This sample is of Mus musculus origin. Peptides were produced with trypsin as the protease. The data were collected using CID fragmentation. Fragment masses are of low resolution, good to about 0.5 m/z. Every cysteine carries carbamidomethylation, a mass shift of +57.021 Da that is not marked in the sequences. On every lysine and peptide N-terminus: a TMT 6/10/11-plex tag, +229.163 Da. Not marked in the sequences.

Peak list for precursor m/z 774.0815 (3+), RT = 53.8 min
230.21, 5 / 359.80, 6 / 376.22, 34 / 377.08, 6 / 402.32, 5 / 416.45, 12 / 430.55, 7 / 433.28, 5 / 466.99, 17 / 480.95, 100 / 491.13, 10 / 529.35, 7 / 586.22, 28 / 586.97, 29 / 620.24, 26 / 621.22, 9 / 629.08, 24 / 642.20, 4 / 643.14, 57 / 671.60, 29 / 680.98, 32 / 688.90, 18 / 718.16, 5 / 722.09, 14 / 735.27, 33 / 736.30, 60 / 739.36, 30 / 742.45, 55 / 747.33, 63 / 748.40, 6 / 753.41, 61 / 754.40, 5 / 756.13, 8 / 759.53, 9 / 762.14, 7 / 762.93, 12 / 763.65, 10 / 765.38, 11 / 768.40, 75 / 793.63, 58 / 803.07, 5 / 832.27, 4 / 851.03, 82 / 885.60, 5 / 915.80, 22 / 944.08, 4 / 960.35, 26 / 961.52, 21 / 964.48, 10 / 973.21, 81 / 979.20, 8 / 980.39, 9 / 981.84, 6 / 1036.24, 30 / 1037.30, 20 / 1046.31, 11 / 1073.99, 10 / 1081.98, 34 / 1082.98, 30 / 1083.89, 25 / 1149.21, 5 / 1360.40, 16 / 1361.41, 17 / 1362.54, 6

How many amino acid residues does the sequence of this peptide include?
The peptide is 14 residues long.

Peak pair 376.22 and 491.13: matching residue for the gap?
The observed gap, 114.91, agrees with the residue mass of aspartate (D), 115.03.

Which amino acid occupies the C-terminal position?
The residue is lysine (K).

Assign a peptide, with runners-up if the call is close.
1. MKLEPNLGEDDEDK - 0.99

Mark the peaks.
m/z 480.95: b_4(2+)
m/z 851.03: b_11(2+)
m/z 973.21: b_13(2+)
m/z 736.30: b_9(2+)
m/z 793.63: b_10(2+)
m/z 643.14: b_7(2+)
m/z 376.22: y_1
m/z 735.27: y_4
m/z 680.98: y_10(2+)
m/z 1036.24: y_7
m/z 671.60: b_8(2+)
m/z 586.22: b_6(2+)
m/z 620.24: y_3
m/z 915.80: b_12(2+)
m/z 1037.30: y_7 13C
m/z 416.45: b_3(2+)
m/z 491.13: y_2
m/z 980.39: y_13(2+)
m/z 621.22: y_3 13C
m/z 529.35: b_5(2+)
m/z 377.08: y_1 13C
m/z 359.80: b_2(2+)
m/z 718.16: y_4-NH3
m/z 832.27: y_5-H2O

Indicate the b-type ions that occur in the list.
b2, b3, b4, b5, b6, b7, b8, b9, b10, b11, b12 and b13.

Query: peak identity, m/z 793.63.
m/z 793.63 is due to b_10(2+), that is, the first 10 residues (MKLEPNLGED), charge 2+.

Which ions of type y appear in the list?
y1, y2, y3, y4, y7, y10 and y13.

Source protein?
Symplekin (Sympk, Q80X82), residues 360 to 373.